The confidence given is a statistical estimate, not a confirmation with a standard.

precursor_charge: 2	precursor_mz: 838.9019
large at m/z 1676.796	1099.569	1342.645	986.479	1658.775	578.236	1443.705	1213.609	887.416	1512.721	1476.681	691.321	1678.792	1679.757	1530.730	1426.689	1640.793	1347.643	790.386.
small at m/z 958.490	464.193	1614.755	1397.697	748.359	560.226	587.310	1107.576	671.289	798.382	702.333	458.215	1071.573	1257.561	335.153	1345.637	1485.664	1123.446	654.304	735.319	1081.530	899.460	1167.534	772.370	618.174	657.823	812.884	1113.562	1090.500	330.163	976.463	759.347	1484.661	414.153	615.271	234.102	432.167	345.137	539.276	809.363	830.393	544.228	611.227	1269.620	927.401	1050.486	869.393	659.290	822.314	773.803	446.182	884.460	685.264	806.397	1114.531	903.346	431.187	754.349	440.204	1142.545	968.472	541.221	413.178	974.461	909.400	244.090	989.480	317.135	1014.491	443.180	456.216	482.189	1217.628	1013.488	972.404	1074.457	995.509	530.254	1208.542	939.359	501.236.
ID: TVETRDGQVINETSQ (confident)
Modifications: none
Precursor mass error: -7.2 ppm
Backbone bonds with an ion: 12 of 14
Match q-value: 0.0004
Organism: Homo sapiens
Precursor neutral mass: 1675.789 Da
Ion assignments:
234.102,y2 +SQ
335.153,y3 +T
464.193,y4 +E
578.236,y5 +N
691.321,y6 +I
790.386,y7 +V
1090.500,y10 +DGQ
1347.643,y12 +TR
1476.681,y13 +E
330.163,b3 +TVE
587.310,b5 +TR
702.333,b6 +D
759.347,b7 +G
887.416,b8 +Q
986.479,b9 +V
1099.569,b10 +I
1213.609,b11 +N
1342.645,b12 +E
1443.705,b13 +T
1530.730,b14 +S
446.182,y4-H2O
560.226,y5-H2O
772.370,y7-H2O
869.393,b8-H2O
968.472,b9-H2O
1426.689,b13-NH3
1512.721,b14-H2O
958.490,a9
1071.573,a10
830.393,precursor-NH3²⁺
1676.796,precursor
244.090,NE internal
345.137,NET internal
432.167,NETS internal
458.215,INET internal

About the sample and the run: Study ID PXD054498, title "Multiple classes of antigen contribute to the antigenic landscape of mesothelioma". Source species: Homo sapiens. Sample details: material: pleural effusion cells; clinical group: epithelioid malignant pleural mesothelioma; extract: HLA class I peptides (W6/32 immunoprecipitation). There was no protease digestion in this experiment. Data were collected on Bruker Daltonics timsTOF series.